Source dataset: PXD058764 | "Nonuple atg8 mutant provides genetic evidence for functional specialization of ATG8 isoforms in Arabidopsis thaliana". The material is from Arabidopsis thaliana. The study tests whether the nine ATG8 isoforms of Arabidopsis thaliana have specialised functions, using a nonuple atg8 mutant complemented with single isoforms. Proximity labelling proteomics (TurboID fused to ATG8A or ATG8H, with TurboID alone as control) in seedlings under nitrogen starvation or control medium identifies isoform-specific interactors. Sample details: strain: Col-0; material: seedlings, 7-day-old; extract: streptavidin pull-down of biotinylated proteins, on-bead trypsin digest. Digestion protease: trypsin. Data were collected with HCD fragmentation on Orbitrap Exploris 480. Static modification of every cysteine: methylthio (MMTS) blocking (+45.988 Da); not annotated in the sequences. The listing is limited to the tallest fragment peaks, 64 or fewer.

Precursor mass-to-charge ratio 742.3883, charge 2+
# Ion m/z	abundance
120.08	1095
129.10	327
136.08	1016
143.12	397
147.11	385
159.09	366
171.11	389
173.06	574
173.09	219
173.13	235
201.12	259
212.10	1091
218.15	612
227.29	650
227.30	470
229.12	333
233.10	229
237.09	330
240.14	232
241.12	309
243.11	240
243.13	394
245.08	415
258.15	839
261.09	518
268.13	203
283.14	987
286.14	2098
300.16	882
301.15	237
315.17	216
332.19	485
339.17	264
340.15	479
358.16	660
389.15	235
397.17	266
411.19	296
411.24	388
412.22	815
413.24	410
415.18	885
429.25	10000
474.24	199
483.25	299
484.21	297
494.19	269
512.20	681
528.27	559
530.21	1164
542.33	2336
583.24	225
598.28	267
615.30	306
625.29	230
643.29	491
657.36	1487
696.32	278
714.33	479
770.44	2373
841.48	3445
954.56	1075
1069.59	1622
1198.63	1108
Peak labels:
  147.11 y1 +K
  218.15 y2 +A
  332.19 y3 +N
  429.25 y4 +P
  542.33 y5 +I
  657.36 y6 +D
  770.44 y7 +L
  841.48 y8 +A
  954.56 y9 +L
  1069.59 y10 +D
  1198.63 y11 +E
  173.06 b2 +DG
  286.14 b3 +L
  415.18 b4 +E
  530.21 b5 +D
  643.29 b6 +L
  714.33 b7 +A
  129.10 y1-H2O
  201.12 y2-NH3
  315.17 y3-NH3
  411.24 y4-H2O
  412.22 y4-NH3
  268.13 b3-H2O
  397.17 b4-H2O
  512.20 b5-H2O
  625.29 b6-H2O
  696.32 b7-H2O
  258.15 a3
  615.30 a6
  143.12 internal GL-CO
  171.11 internal GL
  212.10 internal PN
  229.12 internal DL
  243.13 internal LE
  245.08 internal ED
  283.14 internal PNA
  300.16 internal GLE
  340.15 internal LED-H2O
  358.16 internal LED
  413.24 internal DLAL
Candidate peptides:
- DGLEDLALDIPNAK, probability 0.99
Formula: C64H106N16O24; Calculated monoisotopic mass: 1482.7566 Da; Precursor mass error: +3.7 ppm; Backbone bonds with an ion: 12 of 13; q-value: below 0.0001